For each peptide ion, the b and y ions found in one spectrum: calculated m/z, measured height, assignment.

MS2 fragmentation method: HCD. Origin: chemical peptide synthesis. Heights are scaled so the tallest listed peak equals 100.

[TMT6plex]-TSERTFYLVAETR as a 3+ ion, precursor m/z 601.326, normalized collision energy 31
175.119 (22) "y1",
276.167 (76) "y2",
352.200 (10) "b4^2",
402.724 (4) "b5^2",
405.209 (1) "y3",
418.250 (2) "b2",
476.246 (10) "y4",
547.292 (10) "b3",
557.790 (4) "b7^2",
575.315 (10) "y5",
614.332 (11) "b8^2",
628.343 (12) "y10^2",
663.866 (20) "b9^2",
688.399 (11) "y6",
699.385 (29) "b10^2",
736.381 (2) "y12^2",
763.906 (100) "b11^2",
814.430 (11) "b12^2",
851.462 (7) "y7",
998.531 (5) "y8",
1099.578 (5) "y9"

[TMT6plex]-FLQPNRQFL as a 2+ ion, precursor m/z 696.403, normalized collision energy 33
132.102 (5) "y1",
279.170 (12) "y2",
377.239 (46) "b1",
407.229 (2) "y3",
490.323 (38) "b2",
493.293 (48) "b6^2",
557.322 (20) "b7^2",
563.330 (2) "y4",
618.381 (100) "b3",
630.856 (37) "b8^2",
774.426 (54) "y6",
829.477 (10) "b5",
902.484 (21) "y7",
1015.568 (32) "y8"

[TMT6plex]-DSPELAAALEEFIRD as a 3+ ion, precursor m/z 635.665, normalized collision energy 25
290.146 (42) "y2",
403.230 (17) "y3",
461.237 (17) "y7^2",
550.298 (44) "y4",
658.325 (62) "b4",
679.341 (63) "y5",
771.409 (46) "b5",
808.384 (100) "y6",
842.446 (35) "b6",
913.483 (25) "b7",
921.468 (73) "y7",
984.520 (42) "b8",
992.505 (50) "y8",
1063.542 (23) "y9"

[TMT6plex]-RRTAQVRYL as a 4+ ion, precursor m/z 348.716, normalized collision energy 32
132.102 (28) "y1",
181.462 (25) "b2^3",
193.639 (6) "b1^2",
215.145 (19) "b3^3",
238.824 (9) "b4^3",
271.690 (9) "b2^2",
275.671 (19) "y4^2",
281.510 (47) "b5^3",
295.165 (25) "y2",
314.533 (19) "b6^3",
357.732 (100) "b4^2",
366.567 (62) "b7^3",
375.219 (9) "y6^2",
420.921 (16) "b8^3",
421.762 (59) "b5^2",
451.266 (78) "y3",
471.296 (44) "b6^2",
550.335 (62) "y4",
678.393 (19) "y5",
749.430 (25) "y6",
850.478 (6) "y7"

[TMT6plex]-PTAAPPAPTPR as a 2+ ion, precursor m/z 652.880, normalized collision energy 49
175.119 (46) "y1",
272.172 (27) "y2",
428.271 (37) "b2",
470.272 (15) "y4",
499.308 (64) "b3",
541.309 (4) "y5",
570.345 (100) "b4",
638.362 (11) "y6",
667.398 (8) "b5",
735.415 (25) "y7",
806.452 (5) "y8",
835.488 (7) "b7",
877.489 (6) "y9"

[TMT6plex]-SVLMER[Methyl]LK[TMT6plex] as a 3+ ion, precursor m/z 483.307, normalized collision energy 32
245.184 (5) "y2^2",
317.202 (13) "b1",
330.242 (76) "y3^2",
376.276 (85) "y1",
394.763 (5) "y4^2",
416.271 (29) "b2",
460.283 (9) "y5^2",
480.281 (52) "b6^2",
489.360 (100) "y2",
516.826 (15) "y6^2",
529.355 (67) "b3",
536.823 (14) "b7^2",
566.360 (21) "y7^2",
660.395 (51) "b4",
789.438 (35) "b5"

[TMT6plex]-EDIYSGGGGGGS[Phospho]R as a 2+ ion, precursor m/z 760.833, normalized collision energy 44
175.119 (20) "y1",
359.213 (20) "b1",
474.240 (100) "b2",
587.324 (25) "b3",
750.387 (11) "b4",
837.419 (6) "b5",
894.441 (3) "b6",
951.462 (3) "b7",
1008.484 (3) "b8",
1065.505 (5) "b9"

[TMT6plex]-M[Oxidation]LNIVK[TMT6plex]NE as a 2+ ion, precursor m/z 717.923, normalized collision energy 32
377.206 (3) "b1",
587.375 (2) "b6^2",
604.333 (1) "b3",
619.361 (3) "y3",
644.397 (4) "b7^2",
717.417 (14) "b4",
718.430 (100) "y4",
816.485 (1) "b5",
831.514 (1) "y5",
945.557 (2) "y6",
1058.641 (2) "y7"